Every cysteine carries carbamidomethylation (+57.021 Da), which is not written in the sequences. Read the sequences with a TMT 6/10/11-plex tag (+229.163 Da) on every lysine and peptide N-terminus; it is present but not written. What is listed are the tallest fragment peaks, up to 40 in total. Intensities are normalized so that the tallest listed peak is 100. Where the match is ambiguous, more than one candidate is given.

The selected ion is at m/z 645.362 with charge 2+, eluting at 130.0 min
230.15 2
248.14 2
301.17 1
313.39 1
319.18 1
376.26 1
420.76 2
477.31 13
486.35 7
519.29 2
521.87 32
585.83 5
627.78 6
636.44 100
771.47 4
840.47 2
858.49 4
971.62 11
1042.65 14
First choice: GLEELSLAQT - fairly high, 90%
PTMs: only the fixed ones
Elemental formula: C53[13C]4H97N12[15N]O20
Explained intensity: 69%
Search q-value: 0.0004
Protein: H(+)/Cl(-) exchange transporter 7 (CLCN7, P51798)
Taxon: Homo sapiens
Measured neutral mass: 1288.709 Da
Fragment assignments:
230.15 2 y2-H2O
248.14 2 y2
301.17 1 y3-H2O
313.39 1 n/a
319.18 1 y3
376.26 1 n/a
420.76 2 n/a
477.31 13 n/a
486.35 7 n/a
519.29 2 y5
521.87 32 n/a
585.83 5 n/a
627.78 6 n/a
636.44 100 p-H2O 2+
771.47 4 b5
840.47 2 b6-H2O
858.49 4 b6
971.62 11 b7
1042.65 14 b8

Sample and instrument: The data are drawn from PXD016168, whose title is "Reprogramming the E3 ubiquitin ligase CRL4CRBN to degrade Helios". Sampled organism(s): Homo sapiens. Sample conditions: run type: fraction series; strain: Jurkat; material: cells; health: T-cell acute lymphoblastic leukemia cell line; time: 4 hours; tmt channels: vehicle (DMSO) x3, ALV1 1 µM, ALV2 1 µM; fraction: 7. The sample was digested using trypsin. Setup: Orbitrap Fusion Lumos, CID. Fragment tolerance: 0.5 m/z.